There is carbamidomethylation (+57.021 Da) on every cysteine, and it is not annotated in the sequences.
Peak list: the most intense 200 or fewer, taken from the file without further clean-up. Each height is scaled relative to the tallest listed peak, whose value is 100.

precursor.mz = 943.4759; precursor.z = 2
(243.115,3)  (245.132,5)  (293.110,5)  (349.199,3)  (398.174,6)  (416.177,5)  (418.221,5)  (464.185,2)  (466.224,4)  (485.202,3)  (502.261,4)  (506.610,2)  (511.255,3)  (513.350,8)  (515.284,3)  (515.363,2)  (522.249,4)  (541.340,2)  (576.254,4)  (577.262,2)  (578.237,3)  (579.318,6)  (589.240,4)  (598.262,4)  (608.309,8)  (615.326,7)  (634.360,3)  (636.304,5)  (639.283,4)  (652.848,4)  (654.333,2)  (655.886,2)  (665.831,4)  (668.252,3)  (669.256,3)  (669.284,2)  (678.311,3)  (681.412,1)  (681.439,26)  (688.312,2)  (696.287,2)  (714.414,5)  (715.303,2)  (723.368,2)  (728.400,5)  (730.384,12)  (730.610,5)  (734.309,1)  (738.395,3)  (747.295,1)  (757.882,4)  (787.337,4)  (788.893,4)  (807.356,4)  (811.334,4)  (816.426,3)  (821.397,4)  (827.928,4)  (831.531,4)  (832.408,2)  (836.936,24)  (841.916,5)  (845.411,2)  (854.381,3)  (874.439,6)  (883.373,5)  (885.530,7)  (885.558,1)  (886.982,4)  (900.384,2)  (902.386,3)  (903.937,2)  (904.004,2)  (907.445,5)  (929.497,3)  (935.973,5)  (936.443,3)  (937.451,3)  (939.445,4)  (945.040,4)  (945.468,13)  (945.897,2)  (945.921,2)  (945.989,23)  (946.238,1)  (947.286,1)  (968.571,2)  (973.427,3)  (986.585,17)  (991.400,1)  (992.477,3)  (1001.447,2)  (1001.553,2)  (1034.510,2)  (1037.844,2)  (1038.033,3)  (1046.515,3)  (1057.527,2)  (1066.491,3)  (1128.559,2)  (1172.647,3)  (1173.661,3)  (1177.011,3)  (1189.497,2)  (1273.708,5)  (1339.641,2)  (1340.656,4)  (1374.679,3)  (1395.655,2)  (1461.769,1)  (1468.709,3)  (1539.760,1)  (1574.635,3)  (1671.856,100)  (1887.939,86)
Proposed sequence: DVPDGETWTGFPARPLK 99%
Modifications: none
Bonds covered: 8 of 16
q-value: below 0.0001
Neutral mass: 1884.937 Da
Residues whose order the peaks leave open: D1-V2, P3-D4, G5-E6, G10-F11, P12-A13, R14-K17
Identified fragments: y(15) (1671.856); y(6) (681.439); y(9) (986.585); y(13)²⁺ (730.384); y(4) (513.350); y(8) (885.530); y(11) (1273.708); y(15)-NH3²⁺ (827.928); y(10) (1172.647); b(7)-H2O (696.287); y(9)-H2O (968.571); b(8) (900.384)

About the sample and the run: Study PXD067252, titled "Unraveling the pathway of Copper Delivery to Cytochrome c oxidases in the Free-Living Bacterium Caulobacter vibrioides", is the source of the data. This one is from Caulobacter vibrioides NA1000. Sample conditions: strain: NA1000; material: whole cells. Digestion was done with trypsin. Instrument used: timsTOF Pro.